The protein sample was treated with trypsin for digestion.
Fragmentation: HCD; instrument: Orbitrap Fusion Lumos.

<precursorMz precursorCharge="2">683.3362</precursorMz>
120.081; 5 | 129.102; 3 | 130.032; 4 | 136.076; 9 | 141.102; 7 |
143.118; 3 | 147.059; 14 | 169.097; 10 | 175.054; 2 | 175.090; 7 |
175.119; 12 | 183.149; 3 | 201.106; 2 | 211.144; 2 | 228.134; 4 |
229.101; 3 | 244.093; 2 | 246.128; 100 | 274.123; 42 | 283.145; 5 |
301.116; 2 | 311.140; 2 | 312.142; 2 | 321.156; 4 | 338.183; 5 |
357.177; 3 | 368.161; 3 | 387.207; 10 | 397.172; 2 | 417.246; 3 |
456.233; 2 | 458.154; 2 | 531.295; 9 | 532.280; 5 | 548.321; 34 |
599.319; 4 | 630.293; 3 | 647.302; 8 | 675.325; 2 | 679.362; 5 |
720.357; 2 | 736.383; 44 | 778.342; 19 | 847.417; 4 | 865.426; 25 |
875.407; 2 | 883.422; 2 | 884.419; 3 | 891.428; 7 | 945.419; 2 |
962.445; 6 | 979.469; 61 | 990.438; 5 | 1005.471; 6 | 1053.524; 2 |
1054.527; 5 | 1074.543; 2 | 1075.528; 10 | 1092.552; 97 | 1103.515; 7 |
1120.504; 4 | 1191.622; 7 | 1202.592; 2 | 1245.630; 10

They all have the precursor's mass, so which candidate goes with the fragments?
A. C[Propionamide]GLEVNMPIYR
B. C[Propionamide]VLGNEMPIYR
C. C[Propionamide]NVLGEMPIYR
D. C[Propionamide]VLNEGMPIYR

Option: D; peptide: C[Propionamide]VLNEGMPIYR. Tally of matched b and y ions: 5 for A, 9 for B, 6 for C and 12 for D.

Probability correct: 90%
Peak identities: 136.076 (imm(Y)), 147.059 (a1), 175.119 (y1), 183.149 (internal-PI-28), 201.106 (internal-MP-28), 211.144 (internal-PI), 228.134 (internal-LN), 229.101 (internal-MP), 244.093 (internal-NE), 246.128 (a2), 274.123 (b2), 301.116 (internal-NEG), 321.156 (y2-17), 338.183 (y2), 357.177 (internal-LNE), 387.207 (b3), 531.295 (y4-17), 548.321 (y4), 630.293 (b5), 679.362 (y5), 736.383 (y6), 847.417 (y7-18), 865.426 (y7), 962.445 (y8-17), 979.469 (y8), 1074.543 (y9-18), 1075.528 (y9-17), 1092.552 (y9), 1191.622 (y10)